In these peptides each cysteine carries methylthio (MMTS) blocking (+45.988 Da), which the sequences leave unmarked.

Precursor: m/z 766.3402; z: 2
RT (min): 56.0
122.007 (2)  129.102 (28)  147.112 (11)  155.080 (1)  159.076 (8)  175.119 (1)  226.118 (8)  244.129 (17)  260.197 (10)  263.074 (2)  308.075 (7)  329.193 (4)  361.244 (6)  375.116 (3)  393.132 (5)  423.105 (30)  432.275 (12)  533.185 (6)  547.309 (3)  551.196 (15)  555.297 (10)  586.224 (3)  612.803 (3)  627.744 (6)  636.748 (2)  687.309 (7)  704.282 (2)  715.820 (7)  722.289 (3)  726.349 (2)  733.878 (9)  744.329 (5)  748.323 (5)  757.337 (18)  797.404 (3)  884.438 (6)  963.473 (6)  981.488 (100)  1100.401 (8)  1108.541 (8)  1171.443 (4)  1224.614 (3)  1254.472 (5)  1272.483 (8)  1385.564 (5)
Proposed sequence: TGCDKPSSYDATLK (confidence 0.99)
PTMs: only the fixed ones
Elemental formula: C63H102N16O24S2
Monoisotopic mass: 1530.6694 Da
Taxon: Heligmosomoides polygyrus
Termini: one end was not made by the enzyme
Stretches of unproven order: S8-Y9
Peak identities: 981.488 y9 | 423.105 b4 | 129.102 y1-18 | 757.337 p-18^2+ | 244.129 DK internal | 551.196 b5 | 147.112 y1 | 260.197 y2 | 555.297 y10^2+ | 1100.401 b10 | 159.076 b2 | 1272.483 b12 | 715.820 y13^2+ | 308.075 b3 | 687.309 y12^2+ | 884.438 y8 | 361.244 y3 | 627.744 b12-18^2+ | 963.473 y9-18 | 533.185 b5-18 | 1254.472 b12-18 | 1385.564 b13 | 1171.443 b11 | 612.803 y11^2+ | 1224.614 y11 | 586.224 b11^2+ | 797.404 y7 | 547.309 y5 | 636.748 b12^2+

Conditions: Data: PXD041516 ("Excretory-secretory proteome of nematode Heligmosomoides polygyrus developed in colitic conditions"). The sample is from Heligmosomoides polygyrus bakeri. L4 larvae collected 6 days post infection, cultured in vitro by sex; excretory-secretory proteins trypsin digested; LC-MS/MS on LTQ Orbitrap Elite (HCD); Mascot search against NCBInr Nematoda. Conditions of this sample: material: excretory-secretory products; time: L4 stage (6 days post infection). The enzyme used for digestion was trypsin. These spectra were measured on LTQ Orbitrap Elite.